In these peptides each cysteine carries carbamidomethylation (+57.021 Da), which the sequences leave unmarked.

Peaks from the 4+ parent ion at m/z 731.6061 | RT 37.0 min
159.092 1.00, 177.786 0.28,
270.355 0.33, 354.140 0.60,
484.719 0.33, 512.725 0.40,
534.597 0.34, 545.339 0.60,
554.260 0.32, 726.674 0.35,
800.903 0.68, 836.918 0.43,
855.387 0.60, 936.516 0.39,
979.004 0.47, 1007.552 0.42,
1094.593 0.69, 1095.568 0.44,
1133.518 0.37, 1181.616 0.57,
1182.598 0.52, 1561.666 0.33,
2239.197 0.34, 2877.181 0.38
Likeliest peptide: DTHFETVHGLDAPGQHSSAYDLAVLSR (prob. 90%)
Theoretical neutral mass: 2922.3896 Da
Matched intensity: 43%
Bonds covered: 9 of 26
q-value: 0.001
Protein match: D-alanyl-D-alanine carboxypeptidase DacD (dacD, P33013)
Residues: 163-189
Annotated peaks: 545.34: y5; 936.52: y8; 1007.55: y9; 1094.59: y10; 1181.62: y11; 800.90: y15++; 979.00: y19++; 354.14: b3; 512.73: b9++

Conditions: The study covers Escherichia coli and Saccharomyces cerevisiae. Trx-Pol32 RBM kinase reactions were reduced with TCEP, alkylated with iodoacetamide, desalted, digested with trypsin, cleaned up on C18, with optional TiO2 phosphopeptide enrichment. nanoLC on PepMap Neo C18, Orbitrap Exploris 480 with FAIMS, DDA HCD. The sample: material: recombinant Trx-Pol32 RBM (aa 248-264) fusion protein expressed in E. coli; treatment: in vitro kinase reaction with TAP-tagged Cdc5. The proteins had been digested by trypsin. Fragmentation by HCD; spectra measured on Orbitrap Exploris 480.